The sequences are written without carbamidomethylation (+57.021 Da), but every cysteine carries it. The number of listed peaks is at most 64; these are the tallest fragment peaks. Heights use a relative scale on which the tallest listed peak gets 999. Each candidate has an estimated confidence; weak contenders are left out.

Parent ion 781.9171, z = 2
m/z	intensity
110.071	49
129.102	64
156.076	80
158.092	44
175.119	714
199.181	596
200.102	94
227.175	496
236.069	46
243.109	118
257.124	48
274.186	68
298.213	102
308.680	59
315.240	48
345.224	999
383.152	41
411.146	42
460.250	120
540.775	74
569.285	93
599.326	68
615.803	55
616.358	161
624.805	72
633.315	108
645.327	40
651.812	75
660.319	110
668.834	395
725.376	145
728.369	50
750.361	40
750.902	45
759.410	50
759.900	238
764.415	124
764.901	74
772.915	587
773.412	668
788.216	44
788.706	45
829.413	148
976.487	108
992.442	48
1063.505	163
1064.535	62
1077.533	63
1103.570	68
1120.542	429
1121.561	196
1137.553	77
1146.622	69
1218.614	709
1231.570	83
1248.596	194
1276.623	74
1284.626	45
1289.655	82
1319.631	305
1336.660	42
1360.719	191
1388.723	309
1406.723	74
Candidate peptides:
* LIAQGSFTERDAVR, probability 99%
Modified residues: none | Molecular formula: C67H111N21O22 | Intensity explained: 78% | Backbone bonds with an ion: 10 of 13 | Observed mass: 1561.820 Da | Residues the ladder does not order: S6-E9
Assigned peaks: 158.09 = y1-NH3 | 175.12 = y1 | 199.18 = a2 | 200.10 = int AQ | 227.18 = b2 | 257.12 = int AQG | 274.19 = y2 | 298.21 = b3 | 345.22 = y3 | 460.25 = y4 | 540.78 = y9^2 | 569.29 = y10^2 | 599.33 = y5-NH3 | 616.36 = y5 | 624.81 = y11-NH3^2 | 633.32 = y11^2 | 645.33 = b12^2 | 660.32 = y12-NH3^2 | 668.83 = y12^2 | 725.38 = y13^2 | 728.37 = y6-NH3 | 772.92 = precursor-H2O^2 | 773.41 = precursor-NH3^2 | 829.41 = y7-NH3 | 976.49 = y8-NH3 | 1120.54 = y10-NH3 | 1218.61 = b11 | 1248.60 = y11-NH3 | 1289.66 = b12 | 1319.63 = y12-NH3 | 1336.66 = y12 | 1360.72 = a13 | 1388.72 = b13

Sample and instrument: Note that fragmentation was by HCD. Origin: chemical peptide synthesis.